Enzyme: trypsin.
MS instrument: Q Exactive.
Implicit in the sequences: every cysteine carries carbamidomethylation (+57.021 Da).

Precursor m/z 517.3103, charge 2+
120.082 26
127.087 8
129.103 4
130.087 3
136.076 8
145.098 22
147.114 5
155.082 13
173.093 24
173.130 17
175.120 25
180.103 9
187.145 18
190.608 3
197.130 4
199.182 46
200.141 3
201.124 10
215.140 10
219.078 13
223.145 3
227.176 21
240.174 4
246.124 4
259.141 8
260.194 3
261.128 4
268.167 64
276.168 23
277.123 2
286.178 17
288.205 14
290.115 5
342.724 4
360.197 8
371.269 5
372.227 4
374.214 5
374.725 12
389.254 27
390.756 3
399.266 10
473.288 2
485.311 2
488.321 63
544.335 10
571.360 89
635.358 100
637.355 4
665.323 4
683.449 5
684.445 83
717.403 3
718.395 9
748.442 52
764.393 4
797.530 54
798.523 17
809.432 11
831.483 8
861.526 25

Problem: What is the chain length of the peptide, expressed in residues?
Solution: A total of 9 residues.

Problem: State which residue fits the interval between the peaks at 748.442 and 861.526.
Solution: Observed difference: 113.084. Matching residue: leucine or isoleucine (L/I). Residue mass: 113.084.

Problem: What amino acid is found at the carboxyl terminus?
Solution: Arginine, symbol R.

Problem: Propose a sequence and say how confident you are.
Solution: ATLIM[Oxidation]VLTR
Conf.: very strong

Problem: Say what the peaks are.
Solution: a2 145.098; b2-H2O 155.082; b2 173.093; y1 175.120; internal-TL-CO 187.145; internal-TL-H2O 197.130; internal-LI-CO 199.182; internal-TL 215.140; internal-LI 227.176; y2-NH3 259.141; internal-IM[Oxidation] 261.128; b3-H2O 268.167; y2 276.168; b3 286.178; y6-CH4SO^2+ 342.724; internal-IM[Oxidation]V 360.197; a4 371.269; y3-NH3 372.227; internal-LIM[Oxidation] 374.214; y6^2+ 374.725; y3 389.254; b4 399.266; p-CH4SO^2+ 485.311; y4 488.321; y5-CH4SO 571.360; y5 635.358; y6-CH4SO 684.445; y6 748.442; y7-CH4SO 797.530; y7 861.526

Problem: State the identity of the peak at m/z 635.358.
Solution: For m/z 635.358, the assignment is y5: the last 5 residues (MVLTR), charge 1+.

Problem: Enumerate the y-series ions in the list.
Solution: y1, y2, y3, y4, y5, y6 and y7.

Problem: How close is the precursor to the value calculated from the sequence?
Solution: The calculated value is m/z 517.3074, and the resulting error is +5.7 ppm.

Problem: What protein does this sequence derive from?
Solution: Pyruvate kinase (AXX17_At5g55530, A0A178UH02), residues 383 to 391.